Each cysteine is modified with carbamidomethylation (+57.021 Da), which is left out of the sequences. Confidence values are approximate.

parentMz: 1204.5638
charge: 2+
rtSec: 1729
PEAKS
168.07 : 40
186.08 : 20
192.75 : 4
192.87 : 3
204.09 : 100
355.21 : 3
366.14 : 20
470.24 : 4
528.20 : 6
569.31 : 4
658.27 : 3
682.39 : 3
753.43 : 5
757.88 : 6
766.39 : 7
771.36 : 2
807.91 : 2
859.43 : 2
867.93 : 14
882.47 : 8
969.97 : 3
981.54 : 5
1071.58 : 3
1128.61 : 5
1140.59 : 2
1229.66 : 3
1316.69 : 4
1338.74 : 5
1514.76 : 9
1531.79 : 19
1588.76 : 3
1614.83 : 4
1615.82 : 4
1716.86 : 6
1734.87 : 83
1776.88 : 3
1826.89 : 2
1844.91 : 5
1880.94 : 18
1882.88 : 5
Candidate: TNSTFVEALVDHAK carrying about 876 Da of N-glycan of unsettled composition (90%)
Measured neutral mass: 2407.113 Da
Assignments: 204.09 ox HexNAc; 1734.87 Y1; 168.07 ox HexNAc-2H2O; 186.08 ox HexNAc-H2O; 366.14 ox HexHexNAc; 1531.79 Y0; 1880.94 Y1+Fuc; 867.93 Y1²⁺; 882.47 y8; 766.39 Y0²⁺; 528.20 ox Hex2HexNAc; 981.54 y9; 753.43 y7; 1128.61 y10; 1316.69 y12; 569.31 y5; 470.24 y4; 355.21 y3; 682.39 y6; 1229.66 y11

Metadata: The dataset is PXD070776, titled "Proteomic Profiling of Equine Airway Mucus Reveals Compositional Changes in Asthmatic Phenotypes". The sample material stems from Equus caballus. The sample: material: airway mucus from bronchoalveolar lavage fluid; extract: Alcian Blue precipitated mucus pellet, FASP tryptic digest. For digestion, trypsin was used. Tandem mass spectra were obtained on Q Exactive HF by means of HCD fragmentation.